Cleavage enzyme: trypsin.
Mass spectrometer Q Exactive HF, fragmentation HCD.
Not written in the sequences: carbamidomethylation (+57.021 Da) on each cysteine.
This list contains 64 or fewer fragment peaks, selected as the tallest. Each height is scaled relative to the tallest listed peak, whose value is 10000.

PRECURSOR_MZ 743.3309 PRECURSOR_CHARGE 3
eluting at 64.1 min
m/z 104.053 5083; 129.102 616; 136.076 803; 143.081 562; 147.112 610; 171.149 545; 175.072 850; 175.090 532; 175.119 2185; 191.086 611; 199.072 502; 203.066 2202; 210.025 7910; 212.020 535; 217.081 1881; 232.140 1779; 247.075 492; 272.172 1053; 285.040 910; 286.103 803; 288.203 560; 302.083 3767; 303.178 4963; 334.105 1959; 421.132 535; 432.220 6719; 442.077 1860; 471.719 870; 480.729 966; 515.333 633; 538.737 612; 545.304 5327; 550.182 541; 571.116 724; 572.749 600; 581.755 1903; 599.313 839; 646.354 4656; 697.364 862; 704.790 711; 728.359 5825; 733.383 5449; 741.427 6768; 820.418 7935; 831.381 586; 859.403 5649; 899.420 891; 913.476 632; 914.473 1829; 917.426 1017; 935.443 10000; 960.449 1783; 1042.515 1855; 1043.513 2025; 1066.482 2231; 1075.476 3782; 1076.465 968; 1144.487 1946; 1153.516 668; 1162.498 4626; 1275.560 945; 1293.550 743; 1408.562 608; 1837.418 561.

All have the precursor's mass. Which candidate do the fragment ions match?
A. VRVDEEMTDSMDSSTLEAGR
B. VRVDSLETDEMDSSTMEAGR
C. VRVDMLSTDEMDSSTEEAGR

Choose A, VRVDEEMTDSMDSSTLEAGR. Matched b and y ions stand at 22 for A, 4 for B and 4 for C.

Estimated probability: 0.99
Peak labels:
* 175.119 = y1 +R
* 232.140 = y2 +G
* 303.178 = y3 +A
* 432.220 = y4 +E
* 545.304 = y5 +L
* 646.354 = y6 +T
* 733.383 = y7 +S
* 820.418 = y8 +S
* 935.443 = y9 +D
* 1066.482 = y10 +M
* 1153.516 = y11 +S
* 599.313 = b5
* 728.359 = b6 +E
* 859.403 = b7 +M
* 960.449 = b8 +T
* 480.729 = b8++
* 1075.476 = b9 +D
* 1162.498 = b10 +S
* 581.755 = b10++
* 1293.550 = b11 +M
* 1408.562 = b12 +D
* 704.790 = b12++
* 917.426 = y9-H2O
* 471.719 = b8-H2O++
* 1144.487 = b10-H2O
* 572.749 = b10-H2O++
* 175.072 = int SS
* 199.072 = int TD-H2O
* 203.066 = int DS
* 217.081 = int TD
* 247.075 = int MD
* 334.105 = int DSM
* 104.053 = imm(M)